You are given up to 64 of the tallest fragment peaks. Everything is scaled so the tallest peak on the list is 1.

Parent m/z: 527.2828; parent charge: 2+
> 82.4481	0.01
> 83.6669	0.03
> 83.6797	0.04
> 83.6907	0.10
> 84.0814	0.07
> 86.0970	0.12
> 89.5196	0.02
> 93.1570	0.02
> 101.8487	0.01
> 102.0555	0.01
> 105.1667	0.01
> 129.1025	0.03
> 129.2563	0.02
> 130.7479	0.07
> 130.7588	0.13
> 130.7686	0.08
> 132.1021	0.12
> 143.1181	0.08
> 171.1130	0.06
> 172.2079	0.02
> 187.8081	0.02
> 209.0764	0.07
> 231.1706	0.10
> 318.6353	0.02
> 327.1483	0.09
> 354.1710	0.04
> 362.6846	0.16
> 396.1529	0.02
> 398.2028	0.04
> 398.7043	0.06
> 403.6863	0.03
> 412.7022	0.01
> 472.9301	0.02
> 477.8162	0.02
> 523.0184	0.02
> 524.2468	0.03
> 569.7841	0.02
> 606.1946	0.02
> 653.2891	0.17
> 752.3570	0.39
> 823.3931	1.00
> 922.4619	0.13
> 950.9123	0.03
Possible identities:
1. KEEHEVAVL, probability 99%
Modifications: none | Calculated mass: 1052.5502 Da | Explained intensity: 69% | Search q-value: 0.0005 | Precursor neutral mass: 1052.551 Da
Matched peaks: 823.3931 b7 | 752.3570 b6 | 653.2891 b5 | 922.4619 b8 | 132.1021 y1 | 86.0970 immonium L/I | 231.1706 y2 | 327.1483 b5++ | 143.1181 internal VA-CO | 84.0814 immonium K-NH3 | 171.1130 internal VA | 524.2468 b4 | 403.6863 b7-NH3++ | 396.1529 internal EEH | 318.6353 b5-NH3++ | 102.0555 immonium E

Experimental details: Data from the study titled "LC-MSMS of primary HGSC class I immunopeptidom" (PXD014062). Biological source: Homo sapiens. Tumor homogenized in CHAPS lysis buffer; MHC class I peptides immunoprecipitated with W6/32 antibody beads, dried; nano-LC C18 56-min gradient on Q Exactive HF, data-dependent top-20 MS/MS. Sample details: material: ovarian tumor tissue; clinical group: high-grade serous ovarian carcinoma; extract: MHC class I immunoprecipitated peptides (W6/32). Which protease was used? None; the peptides were measured undigested. The spectra were recorded on Q Exactive HF.